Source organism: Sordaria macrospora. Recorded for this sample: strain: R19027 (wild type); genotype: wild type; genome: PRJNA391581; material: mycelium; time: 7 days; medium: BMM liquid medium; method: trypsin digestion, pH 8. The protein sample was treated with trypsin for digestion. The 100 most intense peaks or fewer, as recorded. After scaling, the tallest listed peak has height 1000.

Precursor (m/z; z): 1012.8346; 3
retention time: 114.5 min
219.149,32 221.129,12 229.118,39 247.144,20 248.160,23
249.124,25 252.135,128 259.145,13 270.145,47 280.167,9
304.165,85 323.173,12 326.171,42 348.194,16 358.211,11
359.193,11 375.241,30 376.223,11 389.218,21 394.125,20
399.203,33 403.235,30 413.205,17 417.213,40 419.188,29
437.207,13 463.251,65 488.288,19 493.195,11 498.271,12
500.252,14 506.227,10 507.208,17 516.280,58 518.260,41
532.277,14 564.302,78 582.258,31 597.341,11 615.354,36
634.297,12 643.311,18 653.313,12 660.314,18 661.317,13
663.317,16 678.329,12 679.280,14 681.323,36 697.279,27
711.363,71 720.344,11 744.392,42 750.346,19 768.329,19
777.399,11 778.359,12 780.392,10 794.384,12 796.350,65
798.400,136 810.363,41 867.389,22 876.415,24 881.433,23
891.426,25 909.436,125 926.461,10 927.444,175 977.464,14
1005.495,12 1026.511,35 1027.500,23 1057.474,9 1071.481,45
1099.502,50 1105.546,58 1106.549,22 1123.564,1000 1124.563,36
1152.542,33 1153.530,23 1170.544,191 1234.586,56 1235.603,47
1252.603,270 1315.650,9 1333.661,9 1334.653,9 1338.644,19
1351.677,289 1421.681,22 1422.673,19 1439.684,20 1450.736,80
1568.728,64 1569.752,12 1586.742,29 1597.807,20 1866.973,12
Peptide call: VGFVDYDIW(kyn)APATFVVEPVESFTSQTK, highly likely, 90%
Chemical formula: C142H206N30O44 | Monoisotopic mass: 3035.4804 Da | Precursor mass error: +0.5 ppm | Explained intensity: 84% | Bonds covered: 22 of 26 | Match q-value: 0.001 | Protein match: Amidase domain-containing protein (SMACR_07005, A0A8S8ZT19) | Protein positions: 352-378 | Species: Sordaria macrospora | Order taken from the database: V1-F3, P11-A12, T26-K27
Annotated peaks:
- 248.16: y2 +TK
- 376.22: y3 +Q
- 463.25: y4 +S
- 564.30: y5 +T
- 711.36: y6 +F
- 798.40: y7 +S
- 927.44: y8 +E
- 1026.51: y9 +V
- 1123.56: y10 +P
- 1252.60: y11 +E
- 1351.68: y12 +V
- 1450.74: y13 +V
- 1597.81: y14 +F
- 304.17: b3 +VGF
- 403.24: b4 +V
- 518.26: b5 +D
- 681.32: b6 +Y
- 796.35: b7 +D
- 909.44: b8 +I
- 1099.50: b9 +W(kyn)
- 1170.54: b10 +A
- 1338.64: b12 +PA
- 1439.68: b13 +T
- 1586.74: b14 +F
- 358.21: y3-H2O
- 359.19: y3-NH3
- 780.39: y7-H2O
- 1105.55: y10-H2O
- 1234.59: y11-H2O
- 1333.66: y12-H2O
- 1334.65: y12-NH3
- 500.25: b5-H2O
- 663.32: b6-H2O
- 891.43: b8-H2O
- 1152.54: b10-H2O
- 1421.68: b13-H2O
- 1568.73: b14-H2O
- 375.24: a4
- 219.15: internal FV-CO
- 221.13: internal TF-CO
- 229.12: internal DI
- 247.14: internal FV
- 249.12: internal TF
- 252.14: internal PAT-H2O
- 270.15: internal PAT
- 326.17: internal VEP
- 348.19: internal TFV
- 394.13: internal DYD
- 413.21: internal PVES
- 417.21: internal PATF
- 493.20: internal VDYD
- 507.21: internal DYDI
- 516.28: internal PATFV
- 582.26: internal YDIW(kyn)
- 615.35: internal PATFVV
- 661.32: internal PVESFT
- 1106.55: y10-H2O iso1
- 1124.56: y10 iso1
- 1422.67: b13-H2O iso1